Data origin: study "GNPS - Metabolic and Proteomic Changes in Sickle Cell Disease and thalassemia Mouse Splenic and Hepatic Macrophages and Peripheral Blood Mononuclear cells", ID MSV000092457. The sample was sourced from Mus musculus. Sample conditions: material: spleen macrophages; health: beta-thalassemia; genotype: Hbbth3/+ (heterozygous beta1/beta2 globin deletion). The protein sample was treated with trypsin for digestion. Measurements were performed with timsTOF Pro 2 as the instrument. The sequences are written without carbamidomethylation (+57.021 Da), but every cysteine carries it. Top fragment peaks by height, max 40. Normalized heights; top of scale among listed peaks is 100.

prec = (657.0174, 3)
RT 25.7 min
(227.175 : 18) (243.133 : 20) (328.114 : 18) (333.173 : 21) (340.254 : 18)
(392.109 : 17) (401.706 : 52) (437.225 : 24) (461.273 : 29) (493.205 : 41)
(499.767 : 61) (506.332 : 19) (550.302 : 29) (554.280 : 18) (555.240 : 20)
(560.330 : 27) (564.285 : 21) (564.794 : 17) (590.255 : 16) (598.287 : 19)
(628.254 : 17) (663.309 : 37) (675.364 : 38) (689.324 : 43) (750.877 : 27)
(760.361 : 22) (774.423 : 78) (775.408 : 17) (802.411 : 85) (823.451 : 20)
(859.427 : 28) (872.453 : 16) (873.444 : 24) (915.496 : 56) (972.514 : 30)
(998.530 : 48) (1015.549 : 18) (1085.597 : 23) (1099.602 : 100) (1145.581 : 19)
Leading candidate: LLLETADNPEVVDVKDAK (0.99)
Modified residues: none
Elemental formula: C86H145N21O31
Calculated mass: 1968.0415 Da
Explained intensity: 31%
Bonds covered: 9 of 17
From protein: Serine/threonine-protein phosphatase 6 regulatory ankyrin repeat subunit B (Ankrd44, B2RXR6)
Observed mass: 1968.030 Da
Interpreted peaks: 333.173 [y3 +DAK]; 461.273 [y4 +K]; 560.330 [y5 +V]; 675.364 [y6 +D]; 774.423 [y7 +V]; 1099.602 [y10 +PEV]; 550.302 [y10++]; 750.877 [y14++]; 227.175 [b2 +LL]; 340.254 [b3 +L]